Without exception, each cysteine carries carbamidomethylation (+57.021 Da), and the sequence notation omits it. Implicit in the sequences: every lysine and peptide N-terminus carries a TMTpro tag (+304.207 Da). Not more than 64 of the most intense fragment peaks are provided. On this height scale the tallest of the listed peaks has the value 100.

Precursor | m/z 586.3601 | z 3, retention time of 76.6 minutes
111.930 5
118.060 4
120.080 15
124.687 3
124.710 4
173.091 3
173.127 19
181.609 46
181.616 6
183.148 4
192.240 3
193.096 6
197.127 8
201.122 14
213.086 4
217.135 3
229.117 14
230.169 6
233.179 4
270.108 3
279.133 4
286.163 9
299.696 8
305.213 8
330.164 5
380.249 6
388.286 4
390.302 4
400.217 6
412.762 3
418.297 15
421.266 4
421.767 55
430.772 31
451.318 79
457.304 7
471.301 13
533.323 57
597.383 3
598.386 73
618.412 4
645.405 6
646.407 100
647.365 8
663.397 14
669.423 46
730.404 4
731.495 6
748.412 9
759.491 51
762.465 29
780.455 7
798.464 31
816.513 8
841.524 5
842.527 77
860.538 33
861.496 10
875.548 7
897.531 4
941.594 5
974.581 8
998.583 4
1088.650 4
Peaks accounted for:
* 451.318 = y1 +K
* 598.386 = y2 +F
* 299.696 = y2^2
* 669.423 = y3 +A
* 798.464 = y4 +E
* 897.531 = y5 +V
* 998.583 = y6 +T
* 418.297 = b1 +L
* 533.323 = b2 +D
* 646.407 = b3 +L
* 759.491 = b4 +I
* 860.538 = b5 +T
* 1088.650 = b7 +VE
* 780.455 = y4-H2O
* 842.527 = b5-H2O
* 941.594 = b6-H2O
* 390.302 = a1
* 618.412 = a3
* 731.495 = a4
* 173.127 = int. TV-CO
* 201.122 = int. TV
* 229.117 = int. DL
* 330.164 = int. TVE
* 120.080 = immonium F
* 305.213 = cleaved tag
Peptide candidates:
- LDLITVEAFK 99%
Modified residues: only the fixed ones; Theoretical neutral mass: 1756.0632 Da; Intensity explained: 65%; Bond coverage: 9 of 9; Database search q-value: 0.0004; Protein: Proteasome assembly chaperone 1 (PSMG1, O95456); Organism: Homo sapiens; Stretches of unproven order: none

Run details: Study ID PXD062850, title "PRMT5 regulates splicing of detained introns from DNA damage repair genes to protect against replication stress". The sample originates from Homo sapiens. Sample details: material: Merkel cell carcinoma cells. enzyme=trypsin. The peptide ions were fragmented by HCD; the mass spectrometer was Orbitrap Eclipse.